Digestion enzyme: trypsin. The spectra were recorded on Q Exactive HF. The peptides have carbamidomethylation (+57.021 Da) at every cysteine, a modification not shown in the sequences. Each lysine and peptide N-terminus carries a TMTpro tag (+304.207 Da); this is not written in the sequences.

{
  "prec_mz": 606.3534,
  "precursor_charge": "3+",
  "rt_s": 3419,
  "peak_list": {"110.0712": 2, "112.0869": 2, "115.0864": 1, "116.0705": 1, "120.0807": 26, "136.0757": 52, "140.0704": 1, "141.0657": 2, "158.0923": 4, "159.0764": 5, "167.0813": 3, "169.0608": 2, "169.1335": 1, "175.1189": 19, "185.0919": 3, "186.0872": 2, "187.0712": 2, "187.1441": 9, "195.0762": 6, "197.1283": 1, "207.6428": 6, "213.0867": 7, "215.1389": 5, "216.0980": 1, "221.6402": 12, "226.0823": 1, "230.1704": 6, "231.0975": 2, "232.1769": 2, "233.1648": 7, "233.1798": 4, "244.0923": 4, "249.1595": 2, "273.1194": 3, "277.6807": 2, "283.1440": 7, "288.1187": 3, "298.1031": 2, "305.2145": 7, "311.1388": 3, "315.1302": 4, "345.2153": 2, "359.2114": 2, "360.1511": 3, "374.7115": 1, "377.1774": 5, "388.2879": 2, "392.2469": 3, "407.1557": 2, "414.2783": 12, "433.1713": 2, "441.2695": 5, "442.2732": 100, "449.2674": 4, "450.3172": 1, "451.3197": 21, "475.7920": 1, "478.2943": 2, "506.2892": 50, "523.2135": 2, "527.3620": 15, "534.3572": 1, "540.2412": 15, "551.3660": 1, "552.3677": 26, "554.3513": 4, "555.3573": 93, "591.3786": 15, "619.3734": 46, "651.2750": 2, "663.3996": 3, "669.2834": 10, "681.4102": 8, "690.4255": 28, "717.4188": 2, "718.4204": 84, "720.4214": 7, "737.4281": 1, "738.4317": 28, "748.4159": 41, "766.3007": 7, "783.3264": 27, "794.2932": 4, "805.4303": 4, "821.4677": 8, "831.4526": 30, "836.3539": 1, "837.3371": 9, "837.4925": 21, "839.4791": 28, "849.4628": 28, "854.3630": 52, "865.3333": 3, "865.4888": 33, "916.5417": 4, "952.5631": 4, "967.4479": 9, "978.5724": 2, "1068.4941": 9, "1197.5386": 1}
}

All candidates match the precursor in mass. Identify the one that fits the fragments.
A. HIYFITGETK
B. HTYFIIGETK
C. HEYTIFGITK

A, which is HIYFITGETK. Match counts for b and y ions: 12 for A, 6 for B and 4 for C.

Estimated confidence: secure
Annotated peaks:
442.2732: b1
555.3573: b2
718.4204: b3
136.0757: immonium Y
865.4888: b4
738.4317: y4
690.4255: a3
839.4791: y5
120.0807: immonium F
552.3677: y2
837.4925: a4
451.3197: y1
527.3620: a2
414.2783: a1
221.6402: b1^2+
187.1441: int IT-CO
681.4102: y3
821.4677: y5-H2O
305.2145: intact tag
213.0867: int ET-H2O
720.4214: y4-H2O
283.1440: int YF-CO
159.0764: int TG
215.1389: int IT
952.5631: y6
311.1388: int YF
288.1187: int TGE
663.3996: y3-H2O
169.0608: int GE-H2O
187.0712: int GE
231.0975: int ET
141.0657: int TG-H2O
110.0712: immonium H
978.5724: b5
534.3572: y2-H2O
197.1283: int IT-H2O
Looks chimeric with: SGGIETIANEYSDR, 3+, precursor 605.97. Ions: y1 175.1189, y3 377.1774, b2 449.2674, b3 506.2892, y4 540.2412, b4 619.3734, y5 669.2834, b5 748.4159, y6 783.3264, b6 849.4628, y7 854.3630, y8 967.4479, y9 1068.4941, y10 1197.5386